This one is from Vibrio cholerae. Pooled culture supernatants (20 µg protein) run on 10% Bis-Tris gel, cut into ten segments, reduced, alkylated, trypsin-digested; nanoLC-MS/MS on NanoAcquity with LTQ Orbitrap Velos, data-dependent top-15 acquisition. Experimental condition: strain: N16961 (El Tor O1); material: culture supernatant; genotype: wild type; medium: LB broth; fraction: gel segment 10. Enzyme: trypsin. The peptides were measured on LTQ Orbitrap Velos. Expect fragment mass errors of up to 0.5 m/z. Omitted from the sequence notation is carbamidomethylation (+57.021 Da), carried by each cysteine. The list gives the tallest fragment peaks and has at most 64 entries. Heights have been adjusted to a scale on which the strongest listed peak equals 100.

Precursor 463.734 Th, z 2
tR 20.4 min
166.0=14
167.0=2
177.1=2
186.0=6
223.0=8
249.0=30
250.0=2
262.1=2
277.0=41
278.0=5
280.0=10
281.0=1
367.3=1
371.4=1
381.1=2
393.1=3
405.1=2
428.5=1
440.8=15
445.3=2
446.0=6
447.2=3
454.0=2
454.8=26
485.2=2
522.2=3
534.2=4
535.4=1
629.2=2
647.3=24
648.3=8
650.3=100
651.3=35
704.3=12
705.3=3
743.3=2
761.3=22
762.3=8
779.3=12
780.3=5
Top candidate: FEKELGGF, probability 99%
PTMs: none
Chemical formula: C44H63N9O13
Intensity explained: 84%
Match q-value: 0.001
Protein: Negative regulator of flagellin synthesis (VC_2204, Q9KQ03)
Location: 100-107
Neutral mass: 925.453 Da
Fragment assignments: y1 +F 166.0; y2 +G 223.0; y3 +G 280.0; y4 +L 393.1; y5 +E 522.2; y6 +K 650.3; y7 +E 779.3; b2 +FE 277.0; b4 +KE 534.2; b5 +L 647.3; b6 +G 704.3; b7 +G 761.3; a2 249.0; parent-H2O^2+ 454.8; b4 isotope 535.4; b5 isotope 648.3; y6 isotope 651.3; b6 isotope 705.3; y7 isotope 780.3